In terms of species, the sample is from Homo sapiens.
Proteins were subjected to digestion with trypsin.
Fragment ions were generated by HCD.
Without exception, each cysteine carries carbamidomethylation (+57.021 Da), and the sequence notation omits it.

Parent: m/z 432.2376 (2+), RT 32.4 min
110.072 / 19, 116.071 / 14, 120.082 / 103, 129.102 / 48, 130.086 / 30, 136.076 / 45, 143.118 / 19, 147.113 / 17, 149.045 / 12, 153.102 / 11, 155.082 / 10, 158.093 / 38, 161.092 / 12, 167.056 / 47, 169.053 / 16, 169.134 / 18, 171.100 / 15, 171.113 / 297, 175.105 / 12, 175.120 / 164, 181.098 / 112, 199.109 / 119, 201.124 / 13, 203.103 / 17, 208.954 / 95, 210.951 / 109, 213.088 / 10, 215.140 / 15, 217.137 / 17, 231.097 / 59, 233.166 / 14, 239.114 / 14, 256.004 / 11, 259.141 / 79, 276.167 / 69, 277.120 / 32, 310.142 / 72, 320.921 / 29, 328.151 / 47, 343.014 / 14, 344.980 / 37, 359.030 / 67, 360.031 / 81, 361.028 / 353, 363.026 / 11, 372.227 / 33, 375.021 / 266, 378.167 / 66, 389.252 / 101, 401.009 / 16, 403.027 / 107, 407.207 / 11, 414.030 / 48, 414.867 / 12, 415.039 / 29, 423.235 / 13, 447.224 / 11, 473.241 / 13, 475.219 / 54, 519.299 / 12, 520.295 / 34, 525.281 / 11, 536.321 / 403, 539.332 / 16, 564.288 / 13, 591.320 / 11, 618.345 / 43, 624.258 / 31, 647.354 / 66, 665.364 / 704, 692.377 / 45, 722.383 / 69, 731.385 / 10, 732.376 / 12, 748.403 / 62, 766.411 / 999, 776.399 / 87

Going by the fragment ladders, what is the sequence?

Precursor neutral mass is 862.461 Da (m/z 432.2376, charge state 2+).

Beginning at water plus a proton (19.018), read the y ions from the C-terminus:
y1 175.120: +156.102 = R
y2 276.167: +101.047 = T
y3 389.252: +113.085 = L/I
y4 536.321: +147.069 = F
y5 665.364: +129.043 = E
y6 766.411: +101.047 = T
MH+ minus the last y ion: 97.06 = P

b ions, from the N-terminus, starting at a proton (1.007):
b2 199.109: +198.102 = maybe P + T; order not shown
b3 328.151: +129.042 = E
b4 475.219: +147.068 = F
MH+ less water exceeds the last b ion by 370.24, corresponding to a gap that this step does not resolve

We match the spectrum to PTEFITR, calculated mass 862.455 Da. Caveat: nothing in these steps tells L from I.

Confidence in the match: 0.99
Annotated peaks:
120.08,imm. F
158.09,y1-NH3
171.11,a2
175.12,y1
181.10,b2-H2O
199.11,b2
203.10,internal TE-CO
213.09,internal TE-H2O
215.14,internal IT
231.10,internal TE
259.14,y2-NH3
276.17,y2
277.12,internal EF
310.14,b3-H2O
328.15,b3
372.23,y3-NH3
378.17,internal TEF
389.25,y3
423.24,p-H2O 2+
447.22,a4
475.22,b4
519.30,y4-NH3
536.32,y4
647.35,y5-H2O
665.36,y5
748.40,y6-H2O
766.41,y6